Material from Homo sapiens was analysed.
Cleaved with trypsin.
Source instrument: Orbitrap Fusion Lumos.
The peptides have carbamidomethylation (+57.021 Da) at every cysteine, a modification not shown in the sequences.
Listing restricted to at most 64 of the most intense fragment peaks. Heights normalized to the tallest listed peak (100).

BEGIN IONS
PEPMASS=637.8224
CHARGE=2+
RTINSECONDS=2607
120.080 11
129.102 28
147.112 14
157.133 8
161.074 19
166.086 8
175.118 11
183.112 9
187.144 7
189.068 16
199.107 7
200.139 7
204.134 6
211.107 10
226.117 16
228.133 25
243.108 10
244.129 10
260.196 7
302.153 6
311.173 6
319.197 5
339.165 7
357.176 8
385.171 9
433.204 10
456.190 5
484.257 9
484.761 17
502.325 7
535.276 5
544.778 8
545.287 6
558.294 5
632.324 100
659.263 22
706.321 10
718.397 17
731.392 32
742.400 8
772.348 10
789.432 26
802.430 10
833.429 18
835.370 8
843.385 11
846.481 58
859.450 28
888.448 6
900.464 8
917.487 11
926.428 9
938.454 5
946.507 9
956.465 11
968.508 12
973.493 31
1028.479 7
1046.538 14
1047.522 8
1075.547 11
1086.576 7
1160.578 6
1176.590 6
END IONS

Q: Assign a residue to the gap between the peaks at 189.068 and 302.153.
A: The spacing comes out at 113.085. That corresponds to leucine or isoleucine (L/I), residue mass 113.084.

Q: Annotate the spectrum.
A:
147.112,y1
319.197,y3
535.276,y5
632.324,y6
731.392,y7
802.430,y8
859.450,y9
973.493,y10
1086.576,y11
189.068,b2
302.153,b3
129.102,y1-18
456.190,b5-17
161.074,a2
228.133,int GAV
243.108,int NGA
385.171,int PSEA

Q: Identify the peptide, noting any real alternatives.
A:
1) GMLNGAVPSEATK: 99%

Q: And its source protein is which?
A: Isoform GlyT-1A of Sodium- and chloride-dependent glycine transporter 1 (SLC6A9, P48067-2), residues 8 to 20.

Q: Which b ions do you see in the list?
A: b2 and b3.

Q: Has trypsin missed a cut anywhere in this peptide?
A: No missed cleavages.